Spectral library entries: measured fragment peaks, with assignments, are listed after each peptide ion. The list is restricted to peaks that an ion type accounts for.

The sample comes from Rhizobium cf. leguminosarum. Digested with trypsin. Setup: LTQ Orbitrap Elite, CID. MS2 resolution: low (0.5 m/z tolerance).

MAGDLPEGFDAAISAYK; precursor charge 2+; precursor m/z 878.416
MZ=357.02 | relInt=3 | annotation=b4-H2O
MZ=374.98 | relInt=5 | annotation=b4
MZ=460.09 | relInt=5 | annotation=a5
MZ=468.09 | relInt=7 | annotation=y4
MZ=470.10 | relInt=3 | annotation=b5-H2O
MZ=488.10 | relInt=15 | annotation=b5
MZ=489.15 | relInt=3 | annotation=b5 isotope
MZ=581.31 | relInt=3 | annotation=y5
MZ=634.91 | relInt=9 | annotation=y12(2+)
MZ=652.27 | relInt=2 | annotation=y6
MZ=691.32 | relInt=7 | annotation=y13(2+)
MZ=714.33 | relInt=4 | annotation=b7
MZ=723.34 | relInt=2 | annotation=y7
MZ=812.87 | relInt=3 | annotation=y16(2+)
MZ=838.35 | relInt=9 | annotation=y8
MZ=839.20 | relInt=3 | annotation=y8 isotope
MZ=869.36 | relInt=4 | annotation=p-H2O(2+)
MZ=918.40 | relInt=3 | annotation=b9
MZ=985.46 | relInt=4 | annotation=y9
MZ=1042.53 | relInt=9 | annotation=y10
MZ=1043.52 | relInt=3 | annotation=y10 isotope
MZ=1171.55 | relInt=6 | annotation=y11
MZ=1172.56 | relInt=2 | annotation=y11 isotope
MZ=1175.47 | relInt=2 | annotation=b12
MZ=1250.69 | relInt=2 | annotation=y12-H2O
MZ=1268.63 | relInt=100 | annotation=y12
MZ=1269.63 | relInt=52 | annotation=y12 isotope
MZ=1288.63 | relInt=5 | annotation=b13
MZ=1289.62 | relInt=3 | annotation=b13 isotope
MZ=1381.63 | relInt=4 | annotation=y13
MZ=1382.71 | relInt=4 | annotation=y13 isotope
MZ=1496.80 | relInt=2 | annotation=y14
ID confidence: high

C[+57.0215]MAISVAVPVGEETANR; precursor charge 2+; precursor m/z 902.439
MZ=362.88 | relInt=6 | annotation=b3
MZ=475.99 | relInt=3 | annotation=b4
MZ=701.17 | relInt=20 | annotation=y6-H2O
MZ=715.18 | relInt=5 | annotation=b7-H2O
MZ=716.16 | relInt=2 | annotation=b7-H2O isotope
MZ=719.25 | relInt=3 | annotation=y6
MZ=733.19 | relInt=6 | annotation=b7
MZ=734.27 | relInt=1 | annotation=b7 isotope
MZ=776.19 | relInt=5 | annotation=y7
MZ=814.26 | relInt=17 | annotation=b8-H2O
MZ=815.20 | relInt=6 | annotation=b8-H2O isotope
MZ=832.21 | relInt=11 | annotation=b8
MZ=833.26 | relInt=3 | annotation=b8 isotope
MZ=955.30 | relInt=3 | annotation=y9-NH3
MZ=972.37 | relInt=100 | annotation=y9
MZ=973.31 | relInt=28 | annotation=y9 isotope
MZ=1071.39 | relInt=23 | annotation=y10
MZ=1072.42 | relInt=7 | annotation=y10 isotope
MZ=1142.40 | relInt=23 | annotation=y11
MZ=1143.46 | relInt=12 | annotation=y11 isotope
MZ=1241.61 | relInt=4 | annotation=y12
MZ=1328.57 | relInt=13 | annotation=y13
MZ=1329.56 | relInt=7 | annotation=y13 isotope
MZ=1441.51 | relInt=3 | annotation=y14
MZ=1442.66 | relInt=1 | annotation=y14 isotope
ID confidence: high

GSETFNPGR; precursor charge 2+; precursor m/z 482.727
MZ=255.91 | relInt=5 | annotation=b3-H2O
MZ=273.92 | relInt=2 | annotation=b3
MZ=329.03 | relInt=32 | annotation=y3
MZ=356.93 | relInt=3 | annotation=b4-H2O
MZ=374.93 | relInt=12 | annotation=b4
MZ=375.73 | relInt=1 | annotation=b4 isotope
MZ=401.53 | relInt=4 | annotation=y7-H2O(2+)
MZ=410.57 | relInt=11 | annotation=y7(2+)
MZ=443.10 | relInt=26 | annotation=y4
MZ=444.05 | relInt=3 | annotation=y4 isotope
MZ=473.59 | relInt=100 | annotation=p-H2O(2+)
MZ=494.08 | relInt=2 | annotation=a5
MZ=504.02 | relInt=10 | annotation=b5-H2O
MZ=505.08 | relInt=2 | annotation=b5-H2O isotope
MZ=522.02 | relInt=8 | annotation=b5
MZ=523.05 | relInt=1 | annotation=b5 isotope
MZ=590.19 | relInt=25 | annotation=y5
MZ=591.18 | relInt=5 | annotation=y5 isotope
MZ=618.15 | relInt=4 | annotation=b6-H2O
MZ=619.10 | relInt=7 | annotation=b6-NH3
MZ=636.10 | relInt=13 | annotation=b6
MZ=637.10 | relInt=3 | annotation=b6 isotope
MZ=691.22 | relInt=21 | annotation=y6
MZ=692.21 | relInt=8 | annotation=y6 isotope
ID confidence: high